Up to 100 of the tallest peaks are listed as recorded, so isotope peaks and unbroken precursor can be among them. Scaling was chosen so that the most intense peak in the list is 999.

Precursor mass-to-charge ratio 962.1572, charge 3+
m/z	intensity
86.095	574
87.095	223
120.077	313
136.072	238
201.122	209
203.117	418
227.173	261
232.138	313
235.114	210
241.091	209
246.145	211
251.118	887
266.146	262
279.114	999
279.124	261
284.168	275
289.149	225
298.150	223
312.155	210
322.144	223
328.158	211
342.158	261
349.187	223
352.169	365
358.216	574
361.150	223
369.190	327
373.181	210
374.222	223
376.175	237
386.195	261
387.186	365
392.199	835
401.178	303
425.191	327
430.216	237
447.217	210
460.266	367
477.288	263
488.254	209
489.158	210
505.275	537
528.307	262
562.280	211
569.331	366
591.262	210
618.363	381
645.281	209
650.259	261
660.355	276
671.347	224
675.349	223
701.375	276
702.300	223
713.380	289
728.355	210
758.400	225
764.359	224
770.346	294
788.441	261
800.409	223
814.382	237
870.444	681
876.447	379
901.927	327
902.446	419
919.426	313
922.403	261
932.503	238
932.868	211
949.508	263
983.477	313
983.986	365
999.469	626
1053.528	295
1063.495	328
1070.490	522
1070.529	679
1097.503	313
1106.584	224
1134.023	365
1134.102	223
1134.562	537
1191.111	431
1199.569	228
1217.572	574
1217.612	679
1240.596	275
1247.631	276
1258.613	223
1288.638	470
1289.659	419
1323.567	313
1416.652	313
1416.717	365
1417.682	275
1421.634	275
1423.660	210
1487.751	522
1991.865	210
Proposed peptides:
- FMLLLSTLYSLDAQAFAEATESLHGR [very high]
Modified residues: none | Theoretical neutral mass: 2883.4477 Da | Error: +0.7 ppm | Share of listed intensity explained: 39% | Source protein: Negative modulator of initiation of replication (seqA, P0AFY8) | Protein's organism: Escherichia coli | Order not shown by the fragments: F1-M2, S6-L8, S10-D12, A19-L23, G25-R26
Explained peaks: [(232.14, "y2"), (369.19, "y3"), (870.44, "y8"), (999.47, "y9"), (1070.53, "y10"), (1217.57, "y11"), (1288.64, "y12"), (1416.65, "y13"), (1487.75, "y14"), (901.93, "y17²⁺"), (983.48, "y18²⁺"), (1134.02, "y21²⁺"), (279.11, "b2"), (392.20, "b3"), (505.28, "b4"), (618.36, "b5"), (352.17, "y3-NH3"), (1199.57, "y11-H2O"), (788.44, "b7-H2O"), (251.12, "a2"), (477.29, "a4"), (358.22, "int(MLL)"), (387.19, "int(SLDA)"), (86.10, "immonium L/I"), (120.08, "immonium F"), (136.07, "immonium Y"), (983.99, "y18²⁺ isotope")]

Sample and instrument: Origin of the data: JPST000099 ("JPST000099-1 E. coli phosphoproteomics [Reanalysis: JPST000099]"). Sample organism: Escherichia coli. Conditions of this sample: extract: phosphopeptide enrichment. Proteolytic enzyme: trypsin. The peptides were measured on TripleTOF 5600.